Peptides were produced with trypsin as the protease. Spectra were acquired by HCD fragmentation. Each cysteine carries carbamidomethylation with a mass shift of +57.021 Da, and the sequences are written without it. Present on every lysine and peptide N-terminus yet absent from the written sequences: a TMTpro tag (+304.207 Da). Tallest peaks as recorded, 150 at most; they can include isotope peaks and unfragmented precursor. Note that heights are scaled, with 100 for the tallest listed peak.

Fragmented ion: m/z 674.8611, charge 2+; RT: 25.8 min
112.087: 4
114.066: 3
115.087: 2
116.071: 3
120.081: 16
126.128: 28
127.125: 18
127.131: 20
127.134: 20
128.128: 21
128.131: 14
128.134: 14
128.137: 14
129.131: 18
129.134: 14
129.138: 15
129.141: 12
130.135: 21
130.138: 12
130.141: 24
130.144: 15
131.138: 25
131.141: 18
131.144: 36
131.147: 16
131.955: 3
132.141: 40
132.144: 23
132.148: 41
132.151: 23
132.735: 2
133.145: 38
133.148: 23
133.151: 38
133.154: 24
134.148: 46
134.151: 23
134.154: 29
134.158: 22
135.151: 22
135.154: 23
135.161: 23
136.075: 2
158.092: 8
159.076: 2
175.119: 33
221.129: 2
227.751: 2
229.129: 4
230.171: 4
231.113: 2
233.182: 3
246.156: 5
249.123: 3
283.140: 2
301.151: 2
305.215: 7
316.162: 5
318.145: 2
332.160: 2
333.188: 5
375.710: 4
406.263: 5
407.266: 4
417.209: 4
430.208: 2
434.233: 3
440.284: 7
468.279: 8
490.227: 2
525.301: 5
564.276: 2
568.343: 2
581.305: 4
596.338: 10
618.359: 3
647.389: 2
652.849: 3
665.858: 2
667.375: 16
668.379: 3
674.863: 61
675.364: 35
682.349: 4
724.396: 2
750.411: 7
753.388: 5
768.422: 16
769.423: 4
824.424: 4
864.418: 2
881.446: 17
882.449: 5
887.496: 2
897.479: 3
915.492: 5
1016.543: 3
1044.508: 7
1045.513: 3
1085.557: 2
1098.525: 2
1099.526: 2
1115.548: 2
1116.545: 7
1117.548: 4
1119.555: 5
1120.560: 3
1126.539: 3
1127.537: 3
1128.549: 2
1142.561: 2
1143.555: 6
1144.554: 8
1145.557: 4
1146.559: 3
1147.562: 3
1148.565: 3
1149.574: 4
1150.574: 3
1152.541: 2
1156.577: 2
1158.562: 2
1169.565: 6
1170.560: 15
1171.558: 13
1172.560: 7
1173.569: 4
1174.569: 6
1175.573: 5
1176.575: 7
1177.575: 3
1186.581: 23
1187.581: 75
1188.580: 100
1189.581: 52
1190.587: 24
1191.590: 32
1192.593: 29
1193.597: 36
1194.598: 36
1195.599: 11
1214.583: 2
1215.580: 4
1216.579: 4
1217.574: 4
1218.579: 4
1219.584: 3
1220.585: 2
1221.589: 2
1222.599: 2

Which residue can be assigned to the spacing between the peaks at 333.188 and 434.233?
Measured gap 101.045 versus residue mass 101.048: a match to threonine (T).

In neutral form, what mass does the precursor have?
1347.708 Da; that is (m/z − 1.00728) times 2.

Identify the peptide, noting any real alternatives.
{"YGAATFTSAR": "99%"}

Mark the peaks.
175.12 y1, 246.16 y2, 333.19 y3, 434.23 y4, 581.31 y5, 682.35 y6, 753.39 y7, 824.42 y8, 881.45 y9, 468.28 b1, 525.30 b2, 596.34 b3, 667.38 b4, 768.42 b5, 915.49 b6, 1016.54 b7, 158.09 y1-NH3, 229.13 y2-NH3, 316.16 y3-NH3, 417.21 y4-NH3, 564.28 y5-NH3, 864.42 y9-NH3, 750.41 b5-H2O, 897.48 b6-H2O, 1085.56 b8-H2O, 440.28 a1, 568.34 a3, 887.50 a6, 665.86 parent-H2O²⁺, 674.86 parent²⁺, 301.15 internal GAAT, 112.09 imm R-NH3, 120.08 imm F, 136.08 imm Y, 305.22 whole tag, 126.13 reporter, 127.13 reporter, 127.13 reporter, 127.13 reporter, 128.13 reporter, 128.13 reporter, 128.13 reporter, 128.14 reporter, 129.13 reporter, 129.13 reporter, 129.14 reporter, 129.14 reporter, 130.14 reporter, 130.14 reporter, 130.14 reporter, 130.14 reporter, 131.14 reporter, 131.14 reporter, 131.14 reporter, 131.15 reporter, 132.14 reporter, 132.14 reporter, 132.15 reporter, 132.15 reporter, 133.15 reporter, 133.15 reporter, 133.15 reporter, 133.15 reporter, 134.15 reporter, 134.15 reporter, 134.15 reporter, 134.16 reporter, 135.15 reporter, 135.15 reporter, 135.16 reporter, 668.38 b4 isotope, 675.36 parent²⁺ isotope, 769.42 b5 isotope, 882.45 y9 isotope

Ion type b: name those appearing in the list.
b1, b2, b3, b4, b5, b6 and b7.

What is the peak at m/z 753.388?
The annotation at m/z 753.388 is y7, which stands for the last 7 residues (ATFTSAR), charge 1+.